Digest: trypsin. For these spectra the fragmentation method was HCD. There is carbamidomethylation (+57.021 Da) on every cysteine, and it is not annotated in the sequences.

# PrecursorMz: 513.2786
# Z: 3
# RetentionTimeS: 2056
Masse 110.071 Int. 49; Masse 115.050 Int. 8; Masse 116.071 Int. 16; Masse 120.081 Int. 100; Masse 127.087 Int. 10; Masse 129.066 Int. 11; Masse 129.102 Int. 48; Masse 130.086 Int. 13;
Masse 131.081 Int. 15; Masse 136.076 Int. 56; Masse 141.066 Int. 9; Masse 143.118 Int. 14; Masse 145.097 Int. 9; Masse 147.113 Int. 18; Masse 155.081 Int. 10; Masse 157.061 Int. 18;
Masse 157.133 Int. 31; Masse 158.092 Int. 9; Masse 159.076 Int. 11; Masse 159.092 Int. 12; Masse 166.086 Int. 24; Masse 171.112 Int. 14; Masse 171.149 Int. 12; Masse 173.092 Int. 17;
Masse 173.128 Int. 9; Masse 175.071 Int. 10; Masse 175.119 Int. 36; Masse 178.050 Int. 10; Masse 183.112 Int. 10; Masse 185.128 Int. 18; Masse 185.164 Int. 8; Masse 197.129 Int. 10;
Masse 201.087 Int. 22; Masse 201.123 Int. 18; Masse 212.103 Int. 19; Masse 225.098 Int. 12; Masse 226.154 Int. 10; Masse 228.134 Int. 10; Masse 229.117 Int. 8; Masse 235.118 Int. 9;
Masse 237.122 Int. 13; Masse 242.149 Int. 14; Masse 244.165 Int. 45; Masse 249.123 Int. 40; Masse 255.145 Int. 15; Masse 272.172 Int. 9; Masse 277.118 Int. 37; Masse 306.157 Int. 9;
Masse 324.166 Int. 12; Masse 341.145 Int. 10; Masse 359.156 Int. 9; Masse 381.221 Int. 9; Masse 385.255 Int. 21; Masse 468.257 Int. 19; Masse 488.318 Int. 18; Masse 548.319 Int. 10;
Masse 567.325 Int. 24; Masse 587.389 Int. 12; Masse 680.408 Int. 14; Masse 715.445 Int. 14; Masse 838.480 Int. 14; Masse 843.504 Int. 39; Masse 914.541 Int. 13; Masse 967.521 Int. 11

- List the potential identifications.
  IGTAEVESALVSHPK
Certainty: 99%

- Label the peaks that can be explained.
  110.071: immonium H, 129.102: y1-18, 130.086: y1-17, 143.118: a2, 147.113: y1, 171.112: b2, 226.154: y2-18, 244.165: y2, 306.157: internal-VSH-18, 324.166: internal-VSH, 359.156: internal-GTAE, 381.221: y3, 468.257: y4, 567.325: y5, 680.408: y6, 838.480: y8, 967.521: y9

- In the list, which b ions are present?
  b2.

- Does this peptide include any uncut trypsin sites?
  No site was missed.

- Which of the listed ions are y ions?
  y1, y2, y3, y4, y5, y6, y8 and y9.

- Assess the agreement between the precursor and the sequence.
  The theoretical m/z is 513.2789, which gives an error of -0.5 ppm.